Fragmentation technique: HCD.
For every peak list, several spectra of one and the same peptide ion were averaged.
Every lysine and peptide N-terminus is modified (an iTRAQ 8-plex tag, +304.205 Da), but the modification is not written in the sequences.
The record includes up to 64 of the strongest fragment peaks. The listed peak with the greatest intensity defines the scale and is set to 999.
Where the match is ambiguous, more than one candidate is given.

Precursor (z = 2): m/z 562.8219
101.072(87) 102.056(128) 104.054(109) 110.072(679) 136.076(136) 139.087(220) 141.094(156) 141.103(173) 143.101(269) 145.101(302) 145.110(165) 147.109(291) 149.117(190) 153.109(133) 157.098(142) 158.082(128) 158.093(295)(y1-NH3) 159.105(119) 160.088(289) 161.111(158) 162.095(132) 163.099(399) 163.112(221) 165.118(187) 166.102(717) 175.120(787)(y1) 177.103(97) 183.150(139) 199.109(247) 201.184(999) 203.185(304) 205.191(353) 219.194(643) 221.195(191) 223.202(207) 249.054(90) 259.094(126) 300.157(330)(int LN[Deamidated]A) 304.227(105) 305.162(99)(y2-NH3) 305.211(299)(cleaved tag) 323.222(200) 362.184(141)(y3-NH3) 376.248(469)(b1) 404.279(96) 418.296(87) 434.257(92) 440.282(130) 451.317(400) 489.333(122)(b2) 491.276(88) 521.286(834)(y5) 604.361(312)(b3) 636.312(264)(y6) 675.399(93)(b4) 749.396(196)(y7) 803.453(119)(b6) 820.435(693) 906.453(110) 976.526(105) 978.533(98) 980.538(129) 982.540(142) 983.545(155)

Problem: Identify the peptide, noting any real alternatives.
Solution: ALN[Deamidated]AAGFR
How sure: high
Other contenders: none found

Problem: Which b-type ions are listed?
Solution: b1, b2, b3, b4 and b6.